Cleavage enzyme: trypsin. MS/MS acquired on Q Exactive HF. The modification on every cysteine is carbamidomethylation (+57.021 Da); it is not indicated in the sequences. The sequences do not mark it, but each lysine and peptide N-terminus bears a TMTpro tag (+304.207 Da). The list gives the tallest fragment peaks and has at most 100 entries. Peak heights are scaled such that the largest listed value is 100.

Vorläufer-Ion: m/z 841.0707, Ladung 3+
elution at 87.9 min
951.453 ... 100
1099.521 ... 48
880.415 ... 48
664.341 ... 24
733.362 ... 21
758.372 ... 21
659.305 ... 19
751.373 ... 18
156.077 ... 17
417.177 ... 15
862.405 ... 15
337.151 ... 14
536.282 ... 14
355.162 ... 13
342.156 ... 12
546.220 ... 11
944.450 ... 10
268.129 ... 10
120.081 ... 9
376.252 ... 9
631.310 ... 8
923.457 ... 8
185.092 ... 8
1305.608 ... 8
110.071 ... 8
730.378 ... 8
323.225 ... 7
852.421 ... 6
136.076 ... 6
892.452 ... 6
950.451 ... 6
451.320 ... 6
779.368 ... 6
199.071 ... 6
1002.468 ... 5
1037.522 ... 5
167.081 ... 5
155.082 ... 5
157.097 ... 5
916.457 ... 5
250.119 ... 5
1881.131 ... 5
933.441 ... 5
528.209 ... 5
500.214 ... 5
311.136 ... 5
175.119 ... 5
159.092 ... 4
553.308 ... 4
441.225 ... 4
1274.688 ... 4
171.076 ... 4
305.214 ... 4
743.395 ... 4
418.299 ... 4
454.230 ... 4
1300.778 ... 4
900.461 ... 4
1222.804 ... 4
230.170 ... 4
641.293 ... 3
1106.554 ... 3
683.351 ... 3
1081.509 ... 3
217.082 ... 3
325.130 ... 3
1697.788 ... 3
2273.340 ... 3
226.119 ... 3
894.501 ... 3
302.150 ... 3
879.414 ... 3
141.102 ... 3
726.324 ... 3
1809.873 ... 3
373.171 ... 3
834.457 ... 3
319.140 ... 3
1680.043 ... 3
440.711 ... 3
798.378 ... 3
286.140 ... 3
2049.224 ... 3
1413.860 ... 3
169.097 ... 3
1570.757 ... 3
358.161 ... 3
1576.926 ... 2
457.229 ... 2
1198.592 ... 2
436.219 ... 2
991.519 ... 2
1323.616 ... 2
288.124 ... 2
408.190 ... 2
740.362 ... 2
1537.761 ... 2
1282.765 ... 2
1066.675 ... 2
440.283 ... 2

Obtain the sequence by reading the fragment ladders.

Charge 3+ and m/z 841.0707 put the neutral mass of the precursor at 2520.190 Da.

For the y series, read from the C-terminus and start from water plus a proton (19.018):
y1 156.077: +137.059 = H
y2 342.156: +186.079 = W
y3 441.225: +99.069 = V
y5 683.351: +242.126 = a gap that may be E + L/I (this step gives no order)
y6 798.378: +115.027 = D
y8 1002.468: +204.090 = a gap that may be F + G (this step gives no order)
y9 1099.521: +97.053 = P
y10 1198.592: +99.071 = V
y ion 1570.757: +372.165 = maybe W + W
MH+ exceeds the last y ion by 950.44, corresponding to a gap, left open

b ions in order from the N-terminus, measured from a proton (1.007):
b1 376.252: +375.245 = A with the terminal +304.21
b2 536.282: +160.030 = C(+57.02)
b3 664.341: +128.059 = Q
b4 751.373: +87.032 = S
b5 880.415: +129.042 = E
b6 951.453: +71.038 = A
b ion 1323.616: +372.163 = maybe W + W

Combined: ACQSEA[372.163]VP[204.090]D[242.126]VWH. These steps give only the mass of each gap.

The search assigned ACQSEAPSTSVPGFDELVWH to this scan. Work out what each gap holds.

PSTS weighs 372.164, for the gap of 372.163.
GF weighs 204.090, for the gap of 204.090.
EL weighs 242.127, for the gap of 242.126.
The whole peptide comes to 2520.192 Da, against 2520.190 measured.

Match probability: 0.99
Fragment matches: 156.077 is y1, 342.156 is y2, 441.225 is y3, 683.351 is y5, 798.378 is y6, 1002.468 is y8, 1099.521 is y9, 1198.592 is y10, 1570.757 is y14, 376.252 is b1, 536.282 is b2, 664.341 is b3, 751.373 is b4, 880.415 is b5, 951.453 is b6, 1323.616 is b10, 1081.509 is y9-H2O, 733.362 is b4-H2O, 862.405 is b5-H2O, 933.441 is b6-H2O, 1305.608 is b10-H2O, 852.421 is a5, 923.457 is a6, 141.102 is internal AP-CO, 155.082 is internal PG, 157.097 is internal PS-CO, 167.081 is internal PS-H2O, 169.097 is internal AP, 185.092 is internal PS, 199.071 is internal SE-H2O, 217.082 is internal SE, 268.129 is internal PST-H2O, 286.140 is internal PST, 302.150 is internal PGF, 358.161 is internal DEL, 373.171 is internal PSTS, 417.177 is internal PGFD, 457.229 is internal DELV, 546.220 is internal PGFDE, 659.305 is internal PGFDEL, 110.071 is immonium H, 120.081 is immonium F, 159.092 is immonium W, 305.214 is cleaved tag